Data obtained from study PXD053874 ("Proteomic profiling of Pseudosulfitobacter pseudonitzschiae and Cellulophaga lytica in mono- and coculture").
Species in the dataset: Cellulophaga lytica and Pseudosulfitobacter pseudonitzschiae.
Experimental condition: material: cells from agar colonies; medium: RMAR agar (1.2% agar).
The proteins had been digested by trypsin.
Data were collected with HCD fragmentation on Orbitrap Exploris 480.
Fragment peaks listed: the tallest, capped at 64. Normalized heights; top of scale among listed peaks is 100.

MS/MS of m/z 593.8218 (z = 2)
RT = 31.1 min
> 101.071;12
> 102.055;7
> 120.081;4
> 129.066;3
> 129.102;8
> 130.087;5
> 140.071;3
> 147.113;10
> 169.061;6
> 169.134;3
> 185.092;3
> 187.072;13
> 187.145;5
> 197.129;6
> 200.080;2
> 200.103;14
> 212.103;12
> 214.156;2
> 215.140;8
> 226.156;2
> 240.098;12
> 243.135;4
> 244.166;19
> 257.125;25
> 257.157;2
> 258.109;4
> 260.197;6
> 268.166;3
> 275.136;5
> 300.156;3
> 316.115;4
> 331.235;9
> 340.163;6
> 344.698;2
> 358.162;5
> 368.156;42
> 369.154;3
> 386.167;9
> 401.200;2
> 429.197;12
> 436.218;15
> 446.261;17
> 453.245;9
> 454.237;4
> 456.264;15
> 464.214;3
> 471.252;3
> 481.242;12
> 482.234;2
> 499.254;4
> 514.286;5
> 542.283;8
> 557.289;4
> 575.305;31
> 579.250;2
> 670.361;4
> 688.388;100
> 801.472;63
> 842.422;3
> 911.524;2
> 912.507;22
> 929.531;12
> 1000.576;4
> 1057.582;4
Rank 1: EGAQILEDALK
Certainty: near certain, 99%
Could also be: none in contention
PTMs: none
Elemental formula: C51H87N13O19
Intensity explained: 79%
Cleavages seen: 10 of 10
From protein: Tetratricopeptide TPR_1 repeat-containing protein (Celly_2415, F0RHG6)
Position in protein: 377-387
Organism: Cellulophaga lytica
Measured neutral mass: 1185.629 Da
Stretches of unproven order: none
Identified fragments: 688.39 y(6); 801.47 y(7); 368.16 b(4)-H2O; 575.31 y(5); 257.13 int. GAQ; 912.51 y(8)-NH3; 446.26 y(4); 456.26 y(8)-H2O++; 200.10 int. AQ; 187.07 b(2); 929.53 y(8); 240.10 b(3)-H2O; 101.07 imm. Q; 481.24 b(5)-H2O; 429.20 int. LEDA; 147.11 y(1); 331.24 y(3); 386.17 b(4); 129.10 y(1)-H2O; 215.14 int. LE-CO; 102.06 a(1); 260.20 y(2); 169.06 b(2)-H2O; 130.09 y(1)-NH3; 358.16 int. LED; 1000.58 y(9); 258.11 b(3); 243.14 int. LE; 557.29 y(5)-H2O; 316.12 int. EDA; 1057.58 y(10); 499.25 b(5); 129.07 int. GA; 300.16 int. DAL; 911.52 y(8)-H2O; 344.70 y(6)++